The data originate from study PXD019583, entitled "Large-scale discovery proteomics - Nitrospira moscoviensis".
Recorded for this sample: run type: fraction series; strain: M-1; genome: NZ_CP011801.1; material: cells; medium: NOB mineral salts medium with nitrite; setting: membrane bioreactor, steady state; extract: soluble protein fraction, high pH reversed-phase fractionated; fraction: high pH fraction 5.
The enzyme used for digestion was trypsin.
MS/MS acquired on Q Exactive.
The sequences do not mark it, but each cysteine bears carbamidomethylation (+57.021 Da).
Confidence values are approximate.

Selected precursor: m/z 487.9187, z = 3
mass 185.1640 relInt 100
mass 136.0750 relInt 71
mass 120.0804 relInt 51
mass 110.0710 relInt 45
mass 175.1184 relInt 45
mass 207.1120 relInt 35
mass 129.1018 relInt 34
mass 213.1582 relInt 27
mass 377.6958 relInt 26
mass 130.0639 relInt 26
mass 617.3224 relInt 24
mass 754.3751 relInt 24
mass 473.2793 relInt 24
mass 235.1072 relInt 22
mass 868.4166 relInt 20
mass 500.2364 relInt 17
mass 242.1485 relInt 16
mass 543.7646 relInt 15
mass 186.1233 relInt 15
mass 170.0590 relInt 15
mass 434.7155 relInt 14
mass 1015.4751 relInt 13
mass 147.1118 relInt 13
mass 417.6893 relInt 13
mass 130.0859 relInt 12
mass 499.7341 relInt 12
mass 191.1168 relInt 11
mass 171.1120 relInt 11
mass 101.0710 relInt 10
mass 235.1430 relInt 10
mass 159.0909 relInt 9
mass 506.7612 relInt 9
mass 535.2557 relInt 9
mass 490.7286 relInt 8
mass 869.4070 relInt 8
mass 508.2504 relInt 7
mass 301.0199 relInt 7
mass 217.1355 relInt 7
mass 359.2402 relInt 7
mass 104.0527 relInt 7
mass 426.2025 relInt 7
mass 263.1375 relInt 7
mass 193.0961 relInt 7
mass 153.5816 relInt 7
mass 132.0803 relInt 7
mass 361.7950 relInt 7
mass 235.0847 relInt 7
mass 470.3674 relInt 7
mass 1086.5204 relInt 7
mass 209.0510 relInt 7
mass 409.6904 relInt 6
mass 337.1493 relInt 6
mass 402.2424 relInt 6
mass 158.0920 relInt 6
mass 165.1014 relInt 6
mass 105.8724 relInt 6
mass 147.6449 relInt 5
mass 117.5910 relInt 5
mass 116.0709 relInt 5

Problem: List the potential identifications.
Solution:
#1 LVYAFNHEEAIR (prob. 99%)

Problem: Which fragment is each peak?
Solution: [(185.1640, "a2"), (136.0750, "immonium Y"), (120.0804, "immonium F"), (110.0710, "immonium H"), (175.1184, "y1"), (207.1120, "int. YA-CO"), (213.1582, "b2"), (377.6958, "y6^2+"), (617.3224, "y5"), (754.3751, "y6"), (235.1072, "int. YA"), (868.4166, "y7"), (543.7646, "y9^2+"), (434.7155, "y7^2+"), (499.7341, "y8-NH3^2+"), (235.1430, "int. VY-CO"), (535.2557, "y9-NH3^2+"), (508.2504, "y8^2+"), (359.2402, "y3"), (426.2025, "y7-NH3^2+"), (263.1375, "int. VY"), (1086.5204, "y9"), (158.0920, "y1-NH3")]

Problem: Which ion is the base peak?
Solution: m/z 185.1640 is labelled a2, which refers to the first 2 residues (LV), charge 1+, minus CO.

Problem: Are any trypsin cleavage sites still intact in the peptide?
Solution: None present.